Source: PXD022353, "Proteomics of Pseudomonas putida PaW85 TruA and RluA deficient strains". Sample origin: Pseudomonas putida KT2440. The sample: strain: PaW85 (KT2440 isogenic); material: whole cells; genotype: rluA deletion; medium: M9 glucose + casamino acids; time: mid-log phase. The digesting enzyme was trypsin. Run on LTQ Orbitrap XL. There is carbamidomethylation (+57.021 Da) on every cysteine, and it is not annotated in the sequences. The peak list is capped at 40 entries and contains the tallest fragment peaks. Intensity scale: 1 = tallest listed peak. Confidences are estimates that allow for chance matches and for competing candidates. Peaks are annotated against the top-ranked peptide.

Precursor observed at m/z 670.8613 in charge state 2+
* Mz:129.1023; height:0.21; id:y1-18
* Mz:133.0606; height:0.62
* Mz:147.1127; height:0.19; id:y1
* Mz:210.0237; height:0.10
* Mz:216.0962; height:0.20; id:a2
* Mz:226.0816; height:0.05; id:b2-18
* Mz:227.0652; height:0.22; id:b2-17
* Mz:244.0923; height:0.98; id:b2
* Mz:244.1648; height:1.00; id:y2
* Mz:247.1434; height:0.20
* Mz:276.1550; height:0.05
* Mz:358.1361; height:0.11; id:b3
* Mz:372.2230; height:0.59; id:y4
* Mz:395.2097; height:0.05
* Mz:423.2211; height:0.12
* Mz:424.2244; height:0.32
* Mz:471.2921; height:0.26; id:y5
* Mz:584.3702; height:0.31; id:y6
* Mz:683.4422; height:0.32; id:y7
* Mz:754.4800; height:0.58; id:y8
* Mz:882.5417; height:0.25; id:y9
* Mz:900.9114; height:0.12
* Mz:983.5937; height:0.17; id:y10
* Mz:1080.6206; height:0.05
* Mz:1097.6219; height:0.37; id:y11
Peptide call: DQNTQAVLVGAPK (99%)
Elemental formula: C57H97N17O20 | Theoretical neutral mass: 1339.7096 Da | Source protein: Histidine--tRNA ligase (hisS, Q88PJ6) | Position in protein: 213-225 | Taxon: Pseudomonas putida | Residues whose order the peaks leave open: D1-Q2, G10-A11